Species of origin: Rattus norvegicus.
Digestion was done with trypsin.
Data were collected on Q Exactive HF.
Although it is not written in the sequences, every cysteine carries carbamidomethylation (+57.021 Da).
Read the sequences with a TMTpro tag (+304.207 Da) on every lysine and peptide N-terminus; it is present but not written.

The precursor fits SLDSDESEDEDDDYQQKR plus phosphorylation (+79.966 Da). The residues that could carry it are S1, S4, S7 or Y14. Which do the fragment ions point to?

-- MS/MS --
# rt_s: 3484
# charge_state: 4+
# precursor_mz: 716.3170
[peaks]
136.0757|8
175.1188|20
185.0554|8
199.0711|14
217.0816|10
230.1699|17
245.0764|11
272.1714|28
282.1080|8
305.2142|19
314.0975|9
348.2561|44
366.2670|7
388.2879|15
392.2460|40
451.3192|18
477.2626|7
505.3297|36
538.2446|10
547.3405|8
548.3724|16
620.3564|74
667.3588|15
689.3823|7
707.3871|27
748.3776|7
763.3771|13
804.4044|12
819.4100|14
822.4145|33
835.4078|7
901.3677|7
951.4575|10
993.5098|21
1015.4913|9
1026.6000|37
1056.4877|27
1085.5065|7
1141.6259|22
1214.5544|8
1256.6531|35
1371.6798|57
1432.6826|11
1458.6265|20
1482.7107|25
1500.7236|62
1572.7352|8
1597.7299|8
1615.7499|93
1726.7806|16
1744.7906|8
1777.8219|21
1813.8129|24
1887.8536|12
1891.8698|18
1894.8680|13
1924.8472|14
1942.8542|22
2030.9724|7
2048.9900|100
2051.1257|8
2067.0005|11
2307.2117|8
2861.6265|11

Putting the modification on S7 matches b4 at 707.3871, b5 at 822.4145 and b6 at 951.4575; putting it on S4 does not. The ion evidence from b1 at 392.2460, b2 at 505.3297 and b3 at 620.3564 matches a modified S7 and not a modification on S1. Take y8 at 1371.6798, y9 at 1500.7236 and y10 at 1615.7499: this evidence fits S7 and not Y14. site: S7 | peptide: SLDSDES[Phospho]EDEDDDYQQKR.

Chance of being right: 99%
Annotation:
- y1, 175.1188
- y5, 1026.6000
- y6, 1141.6259
- y7, 1256.6531
- y8, 1371.6798
- y9, 1500.7236
- y10, 1615.7499
- y11, 1744.7906
- b1, 392.2460
- b2, 505.3297
- b3, 620.3564
- b4, 707.3871
- b5, 822.4145
- b6, 951.4575
- y9-H2O, 1482.7107
- y10-H2O, 1597.7299
- y11-H2O, 1726.7806
- y12-H3PO4, 1813.8129
- y13-H3PO4, 1942.8542
- b4-H2O, 689.3823
- b5-H2O, 804.4044
- int DE-CO, 217.0816
- int DE, 245.0764
- imm(Y), 136.0757
- cleaved tag, 305.2142